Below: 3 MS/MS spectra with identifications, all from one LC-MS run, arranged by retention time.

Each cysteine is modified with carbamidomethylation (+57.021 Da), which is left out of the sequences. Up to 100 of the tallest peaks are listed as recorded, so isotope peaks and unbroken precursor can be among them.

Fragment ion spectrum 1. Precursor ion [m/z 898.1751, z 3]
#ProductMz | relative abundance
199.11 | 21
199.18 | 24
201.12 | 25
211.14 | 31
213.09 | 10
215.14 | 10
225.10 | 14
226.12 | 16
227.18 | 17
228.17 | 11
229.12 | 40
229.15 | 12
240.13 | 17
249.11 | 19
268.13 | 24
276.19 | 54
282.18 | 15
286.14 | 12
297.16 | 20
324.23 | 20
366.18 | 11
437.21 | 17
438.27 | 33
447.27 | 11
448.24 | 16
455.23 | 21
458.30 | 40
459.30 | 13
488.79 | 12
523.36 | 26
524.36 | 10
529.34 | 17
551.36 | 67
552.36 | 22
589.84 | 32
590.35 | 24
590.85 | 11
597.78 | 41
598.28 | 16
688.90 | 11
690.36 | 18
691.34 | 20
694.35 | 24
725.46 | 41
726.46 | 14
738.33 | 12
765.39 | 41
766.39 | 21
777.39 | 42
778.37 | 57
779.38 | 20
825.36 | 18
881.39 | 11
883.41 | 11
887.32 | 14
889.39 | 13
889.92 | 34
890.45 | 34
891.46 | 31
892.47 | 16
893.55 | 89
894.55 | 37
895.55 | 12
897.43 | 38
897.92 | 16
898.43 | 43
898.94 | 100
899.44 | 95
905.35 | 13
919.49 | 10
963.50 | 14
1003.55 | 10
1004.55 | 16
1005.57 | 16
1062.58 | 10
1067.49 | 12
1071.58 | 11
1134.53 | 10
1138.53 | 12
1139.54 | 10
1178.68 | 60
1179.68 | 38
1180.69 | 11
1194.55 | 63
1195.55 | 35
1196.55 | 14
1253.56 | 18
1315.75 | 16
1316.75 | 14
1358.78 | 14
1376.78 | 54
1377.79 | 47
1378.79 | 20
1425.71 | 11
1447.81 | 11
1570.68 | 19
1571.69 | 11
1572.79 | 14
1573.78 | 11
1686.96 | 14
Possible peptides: {"GVAPLIPGAASAPAAAPTPSTPAPVAPITK picked at isotope +1": "90%"}
PTMs: none | Intensity explained: 40% | Measured neutral mass: 2691.503 Da (M+1 peak)
Marked peaks: 226.12 -> internal PGA | 240.13 -> internal APA | 268.13 -> internal TPS-H2O | 282.18 -> internal APL | 286.14 -> internal TPS | 297.16 -> internal PGAA | 324.23 -> internal PLI | 438.27 -> b5 | 455.23 -> internal PGAASA | 458.30 -> y4 | 459.30 -> y4 M+1 | 488.79 -> y10-H2O²⁺ | 523.36 -> a6 | 524.36 -> a6 M+1 | 529.34 -> y5 | 551.36 -> b6 | 552.36 -> b6 M+1 | 589.84 -> y12²⁺ | 590.35 -> y12²⁺ M+1 | 590.85 -> y12²⁺ M+2 | 688.90 -> y14²⁺ | 725.46 -> y7 | 726.46 -> y7 M+1 | 893.55 -> y9 | 894.55 -> y9 M+1 | 895.55 -> y9 M+2 | 1005.57 -> b12 | 1178.68 -> y12 | 1179.68 -> y12 M+1 | 1180.69 -> y12 M+2 | 1315.75 -> b16 | 1316.75 -> b16 M+1 | 1358.78 -> y14-H2O | 1376.78 -> y14 | 1377.79 -> y14 M+1 | 1378.79 -> y14 M+2 | 1447.81 -> y15 | 1686.96 -> y18

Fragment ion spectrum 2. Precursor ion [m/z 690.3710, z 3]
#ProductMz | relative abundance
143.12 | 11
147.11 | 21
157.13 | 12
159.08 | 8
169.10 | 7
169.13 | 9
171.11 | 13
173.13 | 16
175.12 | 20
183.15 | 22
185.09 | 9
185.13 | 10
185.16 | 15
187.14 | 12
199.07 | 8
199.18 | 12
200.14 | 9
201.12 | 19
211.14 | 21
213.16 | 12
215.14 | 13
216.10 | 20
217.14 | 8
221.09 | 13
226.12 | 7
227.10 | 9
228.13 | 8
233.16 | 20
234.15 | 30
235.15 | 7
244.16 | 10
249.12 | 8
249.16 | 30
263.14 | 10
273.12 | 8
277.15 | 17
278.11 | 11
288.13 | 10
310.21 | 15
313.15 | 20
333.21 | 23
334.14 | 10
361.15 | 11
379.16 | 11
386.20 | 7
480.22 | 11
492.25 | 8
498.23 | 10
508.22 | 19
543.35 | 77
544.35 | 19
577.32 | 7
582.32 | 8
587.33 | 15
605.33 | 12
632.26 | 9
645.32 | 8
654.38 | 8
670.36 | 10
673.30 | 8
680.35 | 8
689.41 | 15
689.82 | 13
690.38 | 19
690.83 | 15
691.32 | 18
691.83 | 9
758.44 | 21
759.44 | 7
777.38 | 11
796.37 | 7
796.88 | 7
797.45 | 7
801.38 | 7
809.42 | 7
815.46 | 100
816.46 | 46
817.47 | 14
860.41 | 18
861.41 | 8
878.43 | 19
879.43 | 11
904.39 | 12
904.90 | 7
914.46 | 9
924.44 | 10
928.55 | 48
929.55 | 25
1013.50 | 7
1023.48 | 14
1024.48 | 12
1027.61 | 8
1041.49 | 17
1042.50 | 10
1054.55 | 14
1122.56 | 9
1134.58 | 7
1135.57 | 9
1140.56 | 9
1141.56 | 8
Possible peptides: {"YLSQIGDTYVLGSQPIVSK picked at isotope +1": "99%"}
PTMs: none | Intensity explained: 62% | Measured neutral mass: 2068.091 Da (M+1 peak)
Marked peaks: 143.12 -> internal IG-CO | 147.11 -> y1 | 171.11 -> internal IG | 173.13 -> internal LS-CO | 183.15 -> internal PI-CO | 185.16 -> internal VL-CO | 201.12 -> internal LS | 211.14 -> internal PI | 213.16 -> internal VL | 215.14 -> y4-NH3²⁺ | 216.10 -> internal SQ | 226.12 -> internal QP | 234.15 -> y2 | 235.15 -> internal YV-CO | 249.16 -> a2 | 263.14 -> internal YV | 273.12 -> internal GSQ | 277.15 -> b2 | 310.21 -> internal PIV | 333.21 -> y3 | 386.20 -> internal SQIG | 492.25 -> b4 | 543.35 -> y5 | 544.35 -> y5 M+1 | 587.33 -> y11-NH3²⁺ | 605.33 -> b5 | 645.32 -> b6-NH3 | 654.38 -> y6-NH3 | 758.44 -> y7 | 759.44 -> y7 M+1 | 777.38 -> b7 | 797.45 -> y8-H2O | 815.46 -> y8 | 816.46 -> y8 M+1 | 817.47 -> y8 M+2 | 860.41 -> b8-H2O | 861.41 -> b8-NH3 | 878.43 -> b8 | 879.43 -> b8 M+1 | 928.55 -> y9 | 929.55 -> y9 M+1 | 1023.48 -> b9-H2O | 1024.48 -> b9-H2O M+1 | 1027.61 -> y10 | 1041.49 -> b9 | 1042.50 -> b9 M+1 | 1122.56 -> b10-H2O | 1140.56 -> b10 | 1141.56 -> b10 M+1

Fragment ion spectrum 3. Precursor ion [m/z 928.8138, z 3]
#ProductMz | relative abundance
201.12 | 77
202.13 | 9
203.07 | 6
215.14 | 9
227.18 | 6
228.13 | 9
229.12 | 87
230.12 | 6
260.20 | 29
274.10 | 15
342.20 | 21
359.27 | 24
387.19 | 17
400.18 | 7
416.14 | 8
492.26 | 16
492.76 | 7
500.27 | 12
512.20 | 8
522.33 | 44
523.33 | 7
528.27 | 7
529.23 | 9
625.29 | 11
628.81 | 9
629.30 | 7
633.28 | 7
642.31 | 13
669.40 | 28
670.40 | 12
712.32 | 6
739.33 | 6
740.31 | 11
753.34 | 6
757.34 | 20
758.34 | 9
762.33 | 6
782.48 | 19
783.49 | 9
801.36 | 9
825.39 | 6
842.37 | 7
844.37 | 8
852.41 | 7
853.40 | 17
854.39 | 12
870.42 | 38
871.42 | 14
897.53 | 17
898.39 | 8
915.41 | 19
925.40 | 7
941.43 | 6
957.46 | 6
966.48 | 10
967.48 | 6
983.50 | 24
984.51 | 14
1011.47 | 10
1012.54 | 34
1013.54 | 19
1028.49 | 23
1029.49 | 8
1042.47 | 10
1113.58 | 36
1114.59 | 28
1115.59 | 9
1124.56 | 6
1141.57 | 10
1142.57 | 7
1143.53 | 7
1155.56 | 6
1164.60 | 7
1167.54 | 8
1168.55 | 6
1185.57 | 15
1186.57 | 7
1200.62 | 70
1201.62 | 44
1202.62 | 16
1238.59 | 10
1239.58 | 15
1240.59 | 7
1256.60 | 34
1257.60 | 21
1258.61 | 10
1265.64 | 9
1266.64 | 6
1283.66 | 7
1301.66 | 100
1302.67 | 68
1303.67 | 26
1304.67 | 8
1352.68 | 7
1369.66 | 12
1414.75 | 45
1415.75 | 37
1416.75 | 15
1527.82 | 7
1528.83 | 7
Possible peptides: {"DIINGDELLSDAIITSTDDLFYVIK picked at isotope +1": "99%"}
PTMs: none | Intensity explained: 79% | Measured neutral mass: 2783.420 Da (M+1 peak)
Marked peaks: 201.12 -> a2 | 202.13 -> a2 M+1 | 203.07 -> internal SD | 215.14 -> internal IT | 227.18 -> internal II | 228.13 -> internal IN | 229.12 -> b2 | 230.12 -> b2 M+1 | 260.20 -> y2 | 274.10 -> internal SDA | 342.20 -> b3 | 359.27 -> y3 | 387.19 -> internal LSDA | 400.18 -> internal INGD | 416.14 -> internal NGDE | 522.33 -> y4 | 523.33 -> y4 M+1 | 669.40 -> y5 | 670.40 -> y5 M+1 | 739.33 -> b7-H2O | 740.31 -> b7-NH3 | 757.34 -> b7 | 758.34 -> b7 M+1 | 782.48 -> y6 | 783.49 -> y6 M+1 | 852.41 -> b8-H2O | 853.40 -> b8-NH3 | 870.42 -> b8 | 871.42 -> b8 M+1 | 966.48 -> b9-NH3 | 967.48 -> b9-NH3 M+1 | 983.50 -> b9 | 984.51 -> b9 M+1 | 1012.54 -> y8 | 1013.54 -> y8 M+1 | 1113.58 -> y9 | 1114.59 -> y9 M+1 | 1115.59 -> y9 M+2 | 1164.60 -> y21²⁺ | 1167.54 -> b11-H2O | 1168.55 -> b11-H2O M+1 | 1185.57 -> b11 | 1186.57 -> b11 M+1 | 1200.62 -> y10 | 1201.62 -> y10 M+1 | 1202.62 -> y10 M+2 | 1238.59 -> b12-H2O | 1239.58 -> b12-NH3 | 1240.59 -> b12-NH3 M+1 | 1256.60 -> b12 | 1257.60 -> b12 M+1 | 1258.61 -> b12 M+2 | 1283.66 -> y11-H2O | 1301.66 -> y11 | 1302.67 -> y11 M+1 | 1303.67 -> y11 M+2 | 1304.67 -> y11 M+3 | 1414.75 -> y12 | 1415.75 -> y12 M+1 | 1416.75 -> y12 M+2

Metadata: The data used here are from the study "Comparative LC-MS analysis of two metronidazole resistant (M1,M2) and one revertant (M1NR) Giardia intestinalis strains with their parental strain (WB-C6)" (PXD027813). The biological material was derived from Giardia lamblia ATCC 50803. Proteomic comparison of two UV-mutagenesis-derived, in vitro selected metronidazole-resistant Giardia intestinalis lines (M1, M2) and a spontaneous sensitive revertant (M1NR) with their parental line WB-C6, to find changes underlying metronidazole resistance. Four replicates per line were grown without metronidazole; M1 was also grown with 20 µM metronidazole. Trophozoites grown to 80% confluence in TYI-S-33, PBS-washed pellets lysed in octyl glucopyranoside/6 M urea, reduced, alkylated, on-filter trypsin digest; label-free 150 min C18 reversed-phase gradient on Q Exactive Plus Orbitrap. Experimental condition: material: trophozoite cells; medium: TYI-S-33; strain: WB-C6; genotype: parental, metronidazole sensitive. Proteins were subjected to digestion with trypsin. Acquisition details: instrument Q Exactive Plus, fragmentation HCD.